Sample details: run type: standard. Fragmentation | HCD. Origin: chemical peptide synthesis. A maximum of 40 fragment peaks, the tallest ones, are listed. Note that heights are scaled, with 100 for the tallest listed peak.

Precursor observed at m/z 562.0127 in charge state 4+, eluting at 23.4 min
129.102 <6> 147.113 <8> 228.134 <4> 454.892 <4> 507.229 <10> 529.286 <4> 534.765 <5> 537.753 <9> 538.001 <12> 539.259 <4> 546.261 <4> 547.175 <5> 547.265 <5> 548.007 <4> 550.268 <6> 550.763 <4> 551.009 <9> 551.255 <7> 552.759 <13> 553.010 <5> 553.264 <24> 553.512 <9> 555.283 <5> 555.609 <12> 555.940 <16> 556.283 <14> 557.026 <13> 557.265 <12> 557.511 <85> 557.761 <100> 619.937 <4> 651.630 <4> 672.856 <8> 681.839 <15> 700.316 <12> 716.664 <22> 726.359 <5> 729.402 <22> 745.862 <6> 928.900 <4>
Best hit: PPNC(cam)QGTQHDRLDSYSIEK, fairly confident
Molecular formula: C93H145N29O34S
Error: -0.6 ppm
Backbone bonds with an ion: 7 of 18
Neutral mass: 2244.022 Da
What each peak is: y1-H2O (129.10) | y1 (147.11) | y11+++ (454.89) | b13+++ (507.23) | y18++++ (537.75) | y18++++ isotope (538.00) | y14+++ (550.27) | prec-H2O++++ (557.51) | prec-NH3++++ (557.76) | y11++ (681.84) | b18+++ (700.32) | y18+++ (716.66) | y6 (726.36) | y12++ (745.86) | b16++ (928.90)